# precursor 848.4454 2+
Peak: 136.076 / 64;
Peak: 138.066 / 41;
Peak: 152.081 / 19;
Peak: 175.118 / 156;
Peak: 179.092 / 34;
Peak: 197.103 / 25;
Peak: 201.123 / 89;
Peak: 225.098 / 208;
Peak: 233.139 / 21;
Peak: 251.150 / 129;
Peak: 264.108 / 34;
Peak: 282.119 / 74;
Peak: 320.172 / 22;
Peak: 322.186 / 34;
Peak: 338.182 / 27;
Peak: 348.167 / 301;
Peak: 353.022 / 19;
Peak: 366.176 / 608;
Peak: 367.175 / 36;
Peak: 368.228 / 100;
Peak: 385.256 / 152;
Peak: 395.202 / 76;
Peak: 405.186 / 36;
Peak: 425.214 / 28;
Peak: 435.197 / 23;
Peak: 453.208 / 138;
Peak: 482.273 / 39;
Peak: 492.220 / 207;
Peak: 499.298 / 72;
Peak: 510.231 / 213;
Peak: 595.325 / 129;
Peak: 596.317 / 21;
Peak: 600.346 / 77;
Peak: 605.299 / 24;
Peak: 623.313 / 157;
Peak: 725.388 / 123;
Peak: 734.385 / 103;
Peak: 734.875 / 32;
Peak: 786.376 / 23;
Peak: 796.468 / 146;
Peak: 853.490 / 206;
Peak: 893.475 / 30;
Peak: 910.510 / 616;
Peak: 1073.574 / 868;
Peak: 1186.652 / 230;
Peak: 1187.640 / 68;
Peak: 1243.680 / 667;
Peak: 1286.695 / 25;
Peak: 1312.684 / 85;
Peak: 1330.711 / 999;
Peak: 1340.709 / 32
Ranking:
  DLHSGIYGGPVTNPIR - firm
Mods: none
Elemental formula: C75H118N22O23
Calculated monoisotopic mass: 1694.8740 Da
Error: +1.3 ppm
Cleavages seen: 12 of 15
Protein: Peptidase M20 dimerisation domain-containing protein (HYPDE_28503, N0BB82)
Precursor neutral mass: 1694.876 Da
Peak identities: 136.076 imm(Y) | 175.118 y1 | 197.103 int(HS-CO) | 201.123 a2 | 225.098 int(HS) | 251.150 int(LH) | 264.108 int(HSG-H2O) | 282.119 int(HSG) | 338.182 a3 | 348.167 b3-H2O | 366.176 b3 | 368.228 y3-NH3 | 385.256 y3 | 395.202 int(LHSG) | 425.214 a4 | 435.197 b4-H2O | 453.208 b4 | 482.273 y4-NH3 | 492.220 b5-H2O | 499.298 y4 | 510.231 b5 | 600.346 y5 | 605.299 b6-H2O | 623.313 b6 | 725.388 y14-H2O^2 | 734.385 y14^2 | 786.376 b7 | 796.468 y7 | 853.490 y8 | 893.475 y9-NH3 | 910.510 y9 | 1073.574 y10 | 1186.652 y11 | 1243.680 y12 | 1330.711 y13

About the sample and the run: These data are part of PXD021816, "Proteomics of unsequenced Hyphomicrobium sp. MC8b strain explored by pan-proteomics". The sample was obtained from Hyphomicrobium sp. MC8b. Conditions of this sample: strain: MC8b; material: cells; medium: mineral minimal medium; time: exponential phase; genome: PRJEB40967. The protein sample was treated with trypsin for digestion. Analysis was carried out on Q Exactive HF.